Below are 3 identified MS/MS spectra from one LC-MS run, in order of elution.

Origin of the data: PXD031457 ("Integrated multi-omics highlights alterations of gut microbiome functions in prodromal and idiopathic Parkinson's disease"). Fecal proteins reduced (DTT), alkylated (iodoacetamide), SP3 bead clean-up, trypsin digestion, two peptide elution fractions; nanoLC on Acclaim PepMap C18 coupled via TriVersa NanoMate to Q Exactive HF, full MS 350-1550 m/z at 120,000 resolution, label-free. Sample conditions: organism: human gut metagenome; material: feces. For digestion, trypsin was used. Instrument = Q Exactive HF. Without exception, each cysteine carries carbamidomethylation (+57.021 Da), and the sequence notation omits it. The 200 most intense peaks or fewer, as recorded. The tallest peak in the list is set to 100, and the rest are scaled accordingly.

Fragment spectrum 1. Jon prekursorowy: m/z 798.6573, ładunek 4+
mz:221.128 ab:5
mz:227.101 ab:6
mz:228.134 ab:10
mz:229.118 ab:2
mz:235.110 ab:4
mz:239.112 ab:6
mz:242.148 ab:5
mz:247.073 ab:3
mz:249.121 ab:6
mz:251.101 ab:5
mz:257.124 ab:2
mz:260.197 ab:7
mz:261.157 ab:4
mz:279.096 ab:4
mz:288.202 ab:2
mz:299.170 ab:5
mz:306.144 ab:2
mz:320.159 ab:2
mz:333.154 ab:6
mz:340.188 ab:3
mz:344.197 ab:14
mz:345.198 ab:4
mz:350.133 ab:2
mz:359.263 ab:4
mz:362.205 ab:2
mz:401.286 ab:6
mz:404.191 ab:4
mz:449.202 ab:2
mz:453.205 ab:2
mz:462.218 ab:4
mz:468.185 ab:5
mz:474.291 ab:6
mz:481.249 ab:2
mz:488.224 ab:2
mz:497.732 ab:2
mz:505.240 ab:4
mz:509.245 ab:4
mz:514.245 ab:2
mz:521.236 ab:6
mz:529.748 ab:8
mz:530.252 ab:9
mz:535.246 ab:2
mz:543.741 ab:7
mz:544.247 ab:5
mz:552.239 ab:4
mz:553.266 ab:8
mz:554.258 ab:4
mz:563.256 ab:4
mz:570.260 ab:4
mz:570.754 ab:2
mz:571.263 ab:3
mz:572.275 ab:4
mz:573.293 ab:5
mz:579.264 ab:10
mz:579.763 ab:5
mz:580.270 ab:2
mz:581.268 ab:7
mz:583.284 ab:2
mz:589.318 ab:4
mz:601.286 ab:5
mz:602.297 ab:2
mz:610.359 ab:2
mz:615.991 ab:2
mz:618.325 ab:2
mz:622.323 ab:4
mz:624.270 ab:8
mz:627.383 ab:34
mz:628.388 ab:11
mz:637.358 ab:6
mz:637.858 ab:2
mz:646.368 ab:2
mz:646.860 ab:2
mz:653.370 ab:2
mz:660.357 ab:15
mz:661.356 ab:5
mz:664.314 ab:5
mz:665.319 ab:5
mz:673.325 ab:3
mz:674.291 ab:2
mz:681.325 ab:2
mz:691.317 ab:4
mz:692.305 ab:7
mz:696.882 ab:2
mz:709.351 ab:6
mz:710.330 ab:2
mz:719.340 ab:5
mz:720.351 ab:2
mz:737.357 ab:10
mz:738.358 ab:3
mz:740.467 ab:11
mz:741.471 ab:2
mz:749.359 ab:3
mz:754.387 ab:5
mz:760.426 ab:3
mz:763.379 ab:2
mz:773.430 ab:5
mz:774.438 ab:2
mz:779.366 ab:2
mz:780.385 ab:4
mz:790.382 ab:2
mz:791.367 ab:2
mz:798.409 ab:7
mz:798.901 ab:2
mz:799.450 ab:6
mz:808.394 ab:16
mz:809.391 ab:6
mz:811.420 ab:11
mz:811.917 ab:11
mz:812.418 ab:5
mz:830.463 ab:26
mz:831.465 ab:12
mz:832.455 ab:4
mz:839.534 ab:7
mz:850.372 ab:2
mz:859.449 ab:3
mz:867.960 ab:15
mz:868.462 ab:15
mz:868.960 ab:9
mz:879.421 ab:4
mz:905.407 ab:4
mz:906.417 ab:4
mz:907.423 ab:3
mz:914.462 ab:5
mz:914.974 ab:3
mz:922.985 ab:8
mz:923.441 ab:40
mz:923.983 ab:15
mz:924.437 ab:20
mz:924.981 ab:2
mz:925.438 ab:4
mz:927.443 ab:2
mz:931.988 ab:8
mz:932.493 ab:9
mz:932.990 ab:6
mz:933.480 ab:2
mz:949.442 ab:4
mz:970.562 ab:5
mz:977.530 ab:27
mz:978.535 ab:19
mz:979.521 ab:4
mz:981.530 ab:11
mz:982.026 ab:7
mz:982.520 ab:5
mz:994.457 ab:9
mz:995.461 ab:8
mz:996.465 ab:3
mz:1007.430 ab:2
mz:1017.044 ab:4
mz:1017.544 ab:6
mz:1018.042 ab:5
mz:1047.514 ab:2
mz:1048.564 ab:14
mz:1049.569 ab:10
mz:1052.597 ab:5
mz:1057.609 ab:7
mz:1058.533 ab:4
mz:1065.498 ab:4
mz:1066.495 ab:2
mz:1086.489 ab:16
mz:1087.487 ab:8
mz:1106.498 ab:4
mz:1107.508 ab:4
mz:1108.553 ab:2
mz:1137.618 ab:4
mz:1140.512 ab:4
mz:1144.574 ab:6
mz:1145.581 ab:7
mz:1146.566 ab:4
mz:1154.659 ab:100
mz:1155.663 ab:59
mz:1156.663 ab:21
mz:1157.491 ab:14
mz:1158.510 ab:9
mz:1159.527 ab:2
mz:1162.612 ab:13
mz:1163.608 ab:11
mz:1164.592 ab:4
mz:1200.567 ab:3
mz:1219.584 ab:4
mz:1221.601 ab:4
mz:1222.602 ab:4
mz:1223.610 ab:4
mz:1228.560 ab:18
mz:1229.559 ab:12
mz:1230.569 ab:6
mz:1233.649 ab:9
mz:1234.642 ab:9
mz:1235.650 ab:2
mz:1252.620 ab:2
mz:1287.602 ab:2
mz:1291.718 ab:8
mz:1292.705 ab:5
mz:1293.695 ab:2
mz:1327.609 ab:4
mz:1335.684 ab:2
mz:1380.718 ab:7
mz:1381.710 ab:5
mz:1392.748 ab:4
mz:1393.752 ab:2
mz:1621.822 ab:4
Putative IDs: {"GSNLHDLADYAAVQINDTHPSMVIPELIR via the M+2 peak": 0.99}
PTMs: none | Theoretical neutral mass: 3188.5924 Da | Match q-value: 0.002
Peaks accounted for: 227.101 is internal PE | 228.134 is internal NL | 229.118 is internal DL | 239.112 is internal TH | 242.148 is internal QI | 251.101 is internal DY-28 | 279.096 is internal DY | 288.202 is y2 | 299.170 is internal AVQ | 306.144 is internal YAA | 340.188 is internal IPE | 344.197 is internal MVI | 345.198 is internal MVI iso1 | 350.133 is internal ADY | 401.286 is y3 | 453.205 is b9-18^2 | 462.218 is b9^2 | 468.185 is internal NDTH | 481.249 is a5 | 509.245 is b5 | 543.741 is b10^2 | 544.247 is b10^2 iso1 | 570.260 is b11-18^2 | 570.754 is b11-17^2 | 579.264 is b11^2 | 579.763 is b11^2 iso1 | 580.270 is b11^2 iso2 | 610.359 is y5-17 | 624.270 is b6 | 627.383 is y5 | 628.388 is y5 iso1 | 637.358 is y11-18^2 | 637.858 is y11-18^2 iso1 | 646.368 is y11^2 | 664.314 is b13^2 | 696.882 is y12^2 | 719.340 is b7-18 | 737.357 is b7 | 738.358 is b7 iso1 | 740.467 is y6 | 741.471 is y6 iso1 | 754.387 is y13^2 | 790.382 is b8-18 | 791.367 is b8-17 | 808.394 is b8 | 809.391 is b8 iso1 | 811.420 is y14^2 | 811.917 is y14^2 iso1 | 812.418 is y14^2 iso2 | 839.534 is y7 | 859.449 is y15-17^2 | 867.960 is y15^2 | 868.462 is y15^2 iso1 | 868.960 is y15^2 iso2 | 905.407 is b9-18 | 906.417 is b9-18 iso1 | 907.423 is b9-18 iso2 | 922.985 is y16-18^2 | 931.988 is y16^2 | 932.493 is y16^2 iso1 | 932.990 is y16^2 iso2 | 970.562 is y8 | 981.530 is y17^2 | 982.026 is y17^2 iso1 | 982.520 is y17^2 iso2 | 1017.044 is y18^2 | 1017.544 is y18^2 iso1 | 1018.042 is y18^2 iso2 | 1057.609 is y9 | 1086.489 is b10 | 1087.487 is b10 iso1 | 1137.618 is y10-17 | 1140.512 is b11-17 | 1154.659 is y10 | 1155.663 is y10 iso1 | 1156.663 is y10 iso2 | 1200.567 is a12 | 1228.560 is b12 | 1229.559 is b12 iso1 | 1230.569 is b12 iso2 | 1291.718 is y11 | 1327.609 is b13 | 1392.748 is y12 | 1393.752 is y12 iso1 | 1621.822 is y14

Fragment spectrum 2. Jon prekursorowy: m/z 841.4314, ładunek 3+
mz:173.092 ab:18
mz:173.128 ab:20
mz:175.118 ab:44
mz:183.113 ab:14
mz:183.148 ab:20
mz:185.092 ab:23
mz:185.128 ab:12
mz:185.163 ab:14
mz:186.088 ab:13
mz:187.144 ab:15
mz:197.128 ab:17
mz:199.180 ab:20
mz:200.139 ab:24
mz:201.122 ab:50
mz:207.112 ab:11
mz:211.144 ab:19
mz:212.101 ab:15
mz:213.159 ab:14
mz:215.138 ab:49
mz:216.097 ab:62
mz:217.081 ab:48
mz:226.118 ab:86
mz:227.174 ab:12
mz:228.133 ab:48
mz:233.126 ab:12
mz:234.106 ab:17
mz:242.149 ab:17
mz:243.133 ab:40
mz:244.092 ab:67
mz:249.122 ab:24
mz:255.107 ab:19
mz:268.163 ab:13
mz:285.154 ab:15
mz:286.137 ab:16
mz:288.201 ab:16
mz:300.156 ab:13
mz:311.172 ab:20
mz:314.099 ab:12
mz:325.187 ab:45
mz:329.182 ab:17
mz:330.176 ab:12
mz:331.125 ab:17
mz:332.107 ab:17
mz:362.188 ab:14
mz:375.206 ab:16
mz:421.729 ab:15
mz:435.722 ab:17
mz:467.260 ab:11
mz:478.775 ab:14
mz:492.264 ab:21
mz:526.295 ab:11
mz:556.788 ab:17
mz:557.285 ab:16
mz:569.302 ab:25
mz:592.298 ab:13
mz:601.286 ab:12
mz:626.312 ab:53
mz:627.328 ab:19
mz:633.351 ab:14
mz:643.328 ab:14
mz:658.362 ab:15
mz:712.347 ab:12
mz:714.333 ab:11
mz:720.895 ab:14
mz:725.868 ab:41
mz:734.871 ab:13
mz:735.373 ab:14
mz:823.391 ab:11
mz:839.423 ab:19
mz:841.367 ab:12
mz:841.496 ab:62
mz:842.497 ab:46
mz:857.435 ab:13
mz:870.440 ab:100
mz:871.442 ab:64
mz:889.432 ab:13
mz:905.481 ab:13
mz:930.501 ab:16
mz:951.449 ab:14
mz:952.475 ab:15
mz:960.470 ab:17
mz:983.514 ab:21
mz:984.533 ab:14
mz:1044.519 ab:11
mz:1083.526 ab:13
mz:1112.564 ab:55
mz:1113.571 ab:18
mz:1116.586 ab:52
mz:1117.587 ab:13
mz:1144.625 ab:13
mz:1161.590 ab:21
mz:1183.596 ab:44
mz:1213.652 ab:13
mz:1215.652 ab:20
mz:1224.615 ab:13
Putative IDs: {"DRPSLGPFLEATTTLNLFTVDQS": 0.90}
PTMs: none | Theoretical neutral mass: 2521.2700 Da | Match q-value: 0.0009
Peaks accounted for: 216.097 is y2-18 | 217.081 is y2-17 | 234.106 is y2 | 255.107 is b2-17 | 268.163 is internal LGP | 285.154 is b5^2 | 331.125 is y3-18 | 332.107 is y3-17 | 362.188 is b7^2 | 435.722 is b8^2 | 492.264 is b9^2 | 556.788 is b10^2 | 557.285 is b10^2 iso1 | 569.302 is b5 | 592.298 is b11^2 | 626.312 is b6 | 734.871 is b14-18^2 | 735.373 is b14-18^2 iso1 | 857.435 is b16^2 | 870.440 is b8 | 871.442 is b8 iso1 | 983.514 is b9 | 1112.564 is b10 | 1113.571 is b10 iso1 | 1183.596 is b11

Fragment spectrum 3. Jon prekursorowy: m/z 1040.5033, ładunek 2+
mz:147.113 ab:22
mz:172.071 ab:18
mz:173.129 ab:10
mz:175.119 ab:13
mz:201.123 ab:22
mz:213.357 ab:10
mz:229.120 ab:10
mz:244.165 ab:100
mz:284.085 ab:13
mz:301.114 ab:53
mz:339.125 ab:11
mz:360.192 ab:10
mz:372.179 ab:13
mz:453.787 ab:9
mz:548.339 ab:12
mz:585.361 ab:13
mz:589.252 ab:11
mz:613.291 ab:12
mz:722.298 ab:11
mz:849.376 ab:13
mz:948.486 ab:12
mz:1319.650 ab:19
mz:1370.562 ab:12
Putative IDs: {"GNEMTQVLEEFSELIDPK via the M+1 peak": 0.90}
PTMs: none | Theoretical neutral mass: 2077.9878 Da | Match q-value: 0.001
Peaks accounted for: 147.113 is y1 | 172.071 is b2 | 201.123 is internal ID-28 | 229.120 is internal ID | 244.165 is y2 | 284.085 is b3-17 | 301.114 is b3 | 585.361 is y5 | 948.486 is y8 | 1319.650 is y11